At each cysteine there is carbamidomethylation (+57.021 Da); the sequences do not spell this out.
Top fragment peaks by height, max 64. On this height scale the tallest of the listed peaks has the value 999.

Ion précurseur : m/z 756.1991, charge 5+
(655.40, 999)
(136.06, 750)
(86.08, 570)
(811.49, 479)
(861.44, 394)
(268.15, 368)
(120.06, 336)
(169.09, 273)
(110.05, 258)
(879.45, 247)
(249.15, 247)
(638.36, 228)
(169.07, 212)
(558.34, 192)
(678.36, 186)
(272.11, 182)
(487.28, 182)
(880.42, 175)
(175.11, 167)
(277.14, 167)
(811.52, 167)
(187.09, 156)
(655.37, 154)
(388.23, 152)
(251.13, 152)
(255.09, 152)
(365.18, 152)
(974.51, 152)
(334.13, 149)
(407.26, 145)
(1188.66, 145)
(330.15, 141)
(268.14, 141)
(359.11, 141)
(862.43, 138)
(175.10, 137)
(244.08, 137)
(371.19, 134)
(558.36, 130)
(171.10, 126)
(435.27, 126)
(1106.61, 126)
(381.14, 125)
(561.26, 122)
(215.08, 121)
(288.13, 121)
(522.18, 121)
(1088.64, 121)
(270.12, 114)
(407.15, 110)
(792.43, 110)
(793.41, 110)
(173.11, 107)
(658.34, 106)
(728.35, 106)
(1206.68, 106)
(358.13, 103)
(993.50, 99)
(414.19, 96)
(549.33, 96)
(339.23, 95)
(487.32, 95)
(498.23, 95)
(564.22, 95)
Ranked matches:
* AILHNENSILTVSTYLDGQYGADDVYIGVPAVVNR [possible, 60%]
Interpreted peaks: internal NEN (358.13), y3 (388.23), b4 (435.27), y5 (558.34), y6-NH3 (638.36), y6 (655.40), b6 (678.36), y8 (811.49), b9-H2O (974.51)

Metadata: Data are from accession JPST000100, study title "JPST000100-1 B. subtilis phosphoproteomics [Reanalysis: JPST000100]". The sample originates from Bacillus subtilis. The sample: extract: phosphopeptide enrichment. Protease for the digest: trypsin. Tandem mass spectra were obtained on TripleTOF 5600.